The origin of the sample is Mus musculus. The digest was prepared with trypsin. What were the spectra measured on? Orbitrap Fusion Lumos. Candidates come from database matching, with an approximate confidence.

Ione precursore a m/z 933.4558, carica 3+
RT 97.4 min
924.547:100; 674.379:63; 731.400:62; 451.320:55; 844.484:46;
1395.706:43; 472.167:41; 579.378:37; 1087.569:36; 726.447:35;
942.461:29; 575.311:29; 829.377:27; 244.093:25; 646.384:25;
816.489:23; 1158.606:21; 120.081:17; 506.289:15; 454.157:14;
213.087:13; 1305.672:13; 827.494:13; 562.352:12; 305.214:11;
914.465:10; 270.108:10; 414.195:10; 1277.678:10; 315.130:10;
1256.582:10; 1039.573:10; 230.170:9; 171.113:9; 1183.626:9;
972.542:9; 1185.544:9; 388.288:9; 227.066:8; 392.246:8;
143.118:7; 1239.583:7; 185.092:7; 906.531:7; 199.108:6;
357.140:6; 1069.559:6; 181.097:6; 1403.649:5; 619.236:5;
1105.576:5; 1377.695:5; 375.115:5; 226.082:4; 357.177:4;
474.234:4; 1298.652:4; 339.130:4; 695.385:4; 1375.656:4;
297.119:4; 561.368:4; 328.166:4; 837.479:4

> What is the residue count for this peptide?
It has 20 residues.

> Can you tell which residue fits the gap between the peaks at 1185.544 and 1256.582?
Subtraction gives 71.038, which matches the residue mass of alanine (A) (71.037).

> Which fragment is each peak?
y1 +K[TMTpro] (451.320) | y2 +Q (579.378) | y3 +F (726.447) | y4 +T (827.494) | y5 +P (924.547) | y6 +D (1039.573) | y8 +GS (1183.626) | y9 +D (1298.652) | y10 +P (1395.706) | b1 +[TMTpro]-S (392.246) | b2 +N (506.289) | b5 +S[Phospho]VG (829.377) | b6 +I (942.461) | b8 +QD (1185.544) | b9 +A (1256.582) | b10 +F (1403.649) | y2-H2O (561.368) | y2-NH3 (562.352) | y5-H2O (906.531) | y10-H2O (1377.695) | b3-H3PO4 (575.311) | b4-H3PO4 (674.379) | b5-H3PO4 (731.400) | b6-H3PO4 (844.484) | b7-H3PO4 (972.542) | b8-H3PO4 (1087.569) | b9-H3PO4 (1158.606) | b10-H3PO4 (1305.672) | a6 (914.465) | a10 (1375.656) | internal-GI-CO (143.118) | internal-GI (171.113) | internal-PT-H2O (181.097) | internal-PD-CO (185.092) | internal-PT (199.108) | internal-PD (213.087) | internal-QD (244.093) | internal-PDG (270.108) | internal-QDA (315.130) | internal-PDGS (357.140) | internal-IQD (357.177) | internal-DGSD (375.115) | internal-GIQD (414.195) | internal-PDGSD (472.167) | internal-PTFQ (474.234) | imm F (120.081) | whole tag (305.214)

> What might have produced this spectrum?
* [TMTpro]-SNS[Phospho]VGIQDAFPDGSDPTFQK[TMTpro] [99%]

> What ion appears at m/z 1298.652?
The peak at m/z 1298.652 is y9: the last 9 residues (DGSDPTFQK), charge 1+.

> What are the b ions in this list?
b1, b2, b5, b6, b8, b9 and b10.